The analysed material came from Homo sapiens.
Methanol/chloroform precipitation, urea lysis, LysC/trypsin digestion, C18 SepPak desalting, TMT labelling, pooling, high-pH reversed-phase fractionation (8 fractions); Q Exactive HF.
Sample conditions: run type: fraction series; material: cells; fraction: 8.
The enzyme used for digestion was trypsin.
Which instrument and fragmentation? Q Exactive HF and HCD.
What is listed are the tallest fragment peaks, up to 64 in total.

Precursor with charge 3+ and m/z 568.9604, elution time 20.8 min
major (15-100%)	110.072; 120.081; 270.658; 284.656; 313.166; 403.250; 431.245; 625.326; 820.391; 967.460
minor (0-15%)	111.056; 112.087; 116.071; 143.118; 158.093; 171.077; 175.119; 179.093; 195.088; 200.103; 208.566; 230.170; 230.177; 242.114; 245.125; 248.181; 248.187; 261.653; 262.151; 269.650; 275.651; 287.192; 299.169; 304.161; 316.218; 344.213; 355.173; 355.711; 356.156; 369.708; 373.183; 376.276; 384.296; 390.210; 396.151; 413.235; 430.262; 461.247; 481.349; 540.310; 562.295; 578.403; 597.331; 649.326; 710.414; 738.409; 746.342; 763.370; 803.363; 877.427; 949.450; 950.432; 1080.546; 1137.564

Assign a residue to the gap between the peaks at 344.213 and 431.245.
With a residue mass of 87.032, serine (S) matches the gap of 87.032.

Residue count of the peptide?
Its length is 15 residues.

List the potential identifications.
- (tmt)-GGSHGLFGNSTAQSR: secure

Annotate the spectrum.
110.07 H immonium, 112.09 R-NH3 immonium, 120.08 F immonium, 158.09 y1-NH3+, 175.12 y1+, 195.09 int. HG, 200.10 int. AQ, 230.17 intact tag, 245.13 y2-NH3+, 262.15 y2+, 275.65 b4-H2O++, 284.66 b4++, 287.19 b1+, 304.16 b5-H2O++, 313.17 b5++, 316.22 a2+, 344.21 b2+, 369.71 b6++, 373.18 y3-NH3+, 390.21 y3+, 403.25 a3+, 413.24 b3-H2O+, 431.25 b3+, 461.25 y4+, 562.30 y5+, 597.33 a5+, 625.33 b5+, 649.33 y6+, 710.41 a6+, 738.41 b6+, 746.34 y7-NH3+, 763.37 y7+, 803.36 y8-NH3+, 820.39 y8+, 949.45 y9-H2O+, 950.43 y9-NH3+, 967.46 y9+, 1080.55 y10+, 1137.56 y11+

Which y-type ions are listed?
y1, y2, y3, y4, y5, y6, y7, y8, y9, y10 and y11.

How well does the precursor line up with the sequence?
theoretical_mz=568.9587; error=+3.0 ppm.

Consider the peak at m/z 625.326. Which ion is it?
Ion: b5+. m/z: 625.326. Corresponds to the first 5 residues (GGSHG), charge 1+.